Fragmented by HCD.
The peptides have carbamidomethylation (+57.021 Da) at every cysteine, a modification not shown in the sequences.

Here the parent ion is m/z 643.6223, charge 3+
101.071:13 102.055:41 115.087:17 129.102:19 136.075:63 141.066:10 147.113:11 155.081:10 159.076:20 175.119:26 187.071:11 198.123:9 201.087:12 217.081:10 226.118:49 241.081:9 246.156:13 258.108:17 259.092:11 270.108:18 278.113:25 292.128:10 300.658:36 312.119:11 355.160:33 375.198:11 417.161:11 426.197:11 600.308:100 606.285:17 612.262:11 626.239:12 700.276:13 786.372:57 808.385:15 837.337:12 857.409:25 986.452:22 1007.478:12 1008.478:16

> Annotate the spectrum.
* 175.119 = y1 +R
* 246.156 = y2 +A
* 375.198 = y3 +E
* 600.308 = y5 +PQ
* 300.658 = y5++
* 786.372 = y7 +GE
* 857.409 = y8 +A
* 986.452 = y9 +E
* 606.285 = y11++ +PQ
* 159.076 = b2 +AS
* 417.161 = b4 +EE
* 141.066 = b2-H2O
* 270.108 = b3-H2O
* 700.276 = b7-H2O
* 187.071 = int. GE
* 198.123 = int. PQ-CO
* 201.087 = int. EA
* 217.081 = int. SE
* 226.118 = int. PQ
* 241.081 = int. EE-H2O
* 258.108 = int. QE
* 259.092 = int. EE
* 355.160 = int. EPQ
* 426.197 = int. PQEA
* 612.262 = int. PQEAGE
* 101.071 = imm(Q)
* 102.055 = imm(E)

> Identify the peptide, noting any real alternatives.
ASEEATEPQEAGEPQEAR
ID confidence: firm

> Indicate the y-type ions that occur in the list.
y1, y2, y3, y5, y7, y8, y9 and y11.

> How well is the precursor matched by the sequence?
The mass error is +2.9 ppm, as the calculated m/z is 643.6205.

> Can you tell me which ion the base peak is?
The peak at m/z 600.308 belongs to y5, i.e. the last 5 residues (PQEAR), charge 1+.

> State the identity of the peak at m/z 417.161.
m/z 417.161, ion b4, the first 4 residues (ASEE), charge 1+.